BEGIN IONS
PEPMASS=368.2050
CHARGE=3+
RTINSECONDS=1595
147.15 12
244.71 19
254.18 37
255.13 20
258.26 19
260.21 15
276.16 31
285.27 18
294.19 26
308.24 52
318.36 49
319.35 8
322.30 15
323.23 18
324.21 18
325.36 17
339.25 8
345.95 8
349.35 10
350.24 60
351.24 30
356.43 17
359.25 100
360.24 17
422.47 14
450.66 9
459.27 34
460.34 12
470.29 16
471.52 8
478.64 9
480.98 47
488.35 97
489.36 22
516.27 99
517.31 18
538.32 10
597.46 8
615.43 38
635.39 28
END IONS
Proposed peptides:
  KEEEVEVIK: confident
Calculated monoisotopic mass: 1101.5918 Da; Share of listed intensity explained: 49%; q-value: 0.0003; Protein: Ribonuclease Y (rny, Q18BJ3); Measured neutral mass: 1101.593 Da; Residues the ladder does not order: K1-E2, E6-V7
Peak annotations:
147.15	y1
244.71	y4^2
258.26	b2
260.21	y2
294.19	y5^2
308.24	b5^2
359.25	y3 or a3
422.47	b7^2
488.35	y4
489.36	y4 isotope
516.27	b4
517.31	b4 isotope
597.46	b5-H2O
615.43	b5

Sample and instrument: Origin (species): Clostridioides difficile 050-P50-2011. Experimental condition: material: cells (cytoplasmic proteome); genotype: wild type; treatment: high iron; dose: 15 µM iron; time: exponential growth phase; medium: Clostridium difficile minimal medium (CDMM). The sample was digested using trypsin. The measurements used LTQ Orbitrap Elite as the mass spectrometer and CID for fragmentation. The fragment scans are low resolution (about ±0.5 m/z).